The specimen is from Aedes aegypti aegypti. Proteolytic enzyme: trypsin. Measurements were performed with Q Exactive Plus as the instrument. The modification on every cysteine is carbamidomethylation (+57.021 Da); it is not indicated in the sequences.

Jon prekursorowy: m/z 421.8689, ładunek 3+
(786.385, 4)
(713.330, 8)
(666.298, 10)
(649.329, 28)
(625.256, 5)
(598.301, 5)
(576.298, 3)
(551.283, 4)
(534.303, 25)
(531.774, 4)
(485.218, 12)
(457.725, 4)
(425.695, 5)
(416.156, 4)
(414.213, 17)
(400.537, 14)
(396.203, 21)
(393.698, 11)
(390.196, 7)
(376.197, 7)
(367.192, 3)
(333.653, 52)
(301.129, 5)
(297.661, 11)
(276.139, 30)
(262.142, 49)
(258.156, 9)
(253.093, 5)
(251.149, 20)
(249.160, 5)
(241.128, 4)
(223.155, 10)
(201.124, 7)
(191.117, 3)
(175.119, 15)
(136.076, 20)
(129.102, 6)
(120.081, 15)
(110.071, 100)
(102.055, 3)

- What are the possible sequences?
  HLYHDLYM(ox)R
ID confidence: almost certain, 99%
Lower-ranked matches: none

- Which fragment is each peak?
  imm H at 110.07 | imm Y at 136.08 | y(1) at 175.12 | a(2) at 223.16 | b(2) at 251.15 | int(HD) at 253.09 | y(2)-CH4SO at 258.16 | b(4)^2 at 276.14 | int(YH) at 301.13 | b(5)^2 at 333.65 | b(6)^2 at 390.20 | y(6)-CH4SO^2 at 393.70 | b(3)-H2O at 396.20 | precursor-CH4SO^3 at 400.54 | b(3) at 414.21 | int(YHD) at 416.16 | y(6)^2 at 425.70 | y(3) at 485.22 | y(4)-CH4SO at 534.30 | y(4) at 598.30 | y(5)-CH4SO at 649.33 | b(5) at 666.30 | y(5) at 713.33 | y(6)-CH4SO at 786.39